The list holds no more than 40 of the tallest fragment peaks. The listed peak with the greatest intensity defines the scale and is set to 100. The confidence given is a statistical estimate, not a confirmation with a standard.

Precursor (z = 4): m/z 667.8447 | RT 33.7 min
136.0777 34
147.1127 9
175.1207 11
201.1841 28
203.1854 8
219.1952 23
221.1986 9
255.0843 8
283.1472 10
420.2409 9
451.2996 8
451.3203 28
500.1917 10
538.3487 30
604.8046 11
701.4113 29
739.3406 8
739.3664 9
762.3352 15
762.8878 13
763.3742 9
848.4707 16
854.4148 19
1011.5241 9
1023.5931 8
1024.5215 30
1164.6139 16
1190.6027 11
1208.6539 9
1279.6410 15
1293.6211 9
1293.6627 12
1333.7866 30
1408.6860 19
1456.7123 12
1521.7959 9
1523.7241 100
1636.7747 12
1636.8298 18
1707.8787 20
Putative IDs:
#1 (itraq8)-DRFTEAPSAEDLALFYSK(itraq8) [0.99]
Modified residues: an iTRAQ 8-plex tag on the N-terminus and an iTRAQ 8-plex tag on K18 | Monoisotopic mass: 2667.4006 Da | Precursor error: -19.0 ppm | Share of listed intensity explained: 56% | Taxon: Arachis hypogaea | Neutral mass: 2667.350 Da | Residues whose order the peaks leave open: R2-A6, P7-S8
Fragment assignments:
136.0777 34 Y immonium
147.1127 9 ?
175.1207 11 ?
201.1841 28 ?
203.1854 8 ?
219.1952 23 ?
221.1986 9 ?
255.0843 8 ?
283.1472 10 ?
420.2409 9 b1
451.2996 8 ?
451.3203 28 y1
500.1917 10 ?
538.3487 30 y2
604.8046 11 b8(2+)
701.4113 29 y3
739.3406 8 ?
739.3664 9 ?
762.3352 15 ?
762.8878 13 ?
763.3742 9 ?
848.4707 16 y4
854.4148 19 b13(2+)
1011.5241 9 ?
1023.5931 8 ?
1024.5215 30 b6
1164.6139 16 ?
1190.6027 11 b8-H2O
1208.6539 9 ?
1279.6410 15 b9
1293.6211 9 ?
1293.6627 12 ?
1333.7866 30 ?
1408.6860 19 b10
1456.7123 12 ?
1521.7959 9 ?
1523.7241 100 b11
1636.7747 12 ?
1636.8298 18 b12
1707.8787 20 b13

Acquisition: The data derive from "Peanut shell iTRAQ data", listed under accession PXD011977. The sample was taken from Arachis hypogaea. The sample: run type: fraction series; material: shell; extract: high-pH reversed-phase peptide fraction; itraq channels: mixed treatment conditions. enzyme=trypsin. The mass spectrometer used for acquisition was TripleTOF 5600.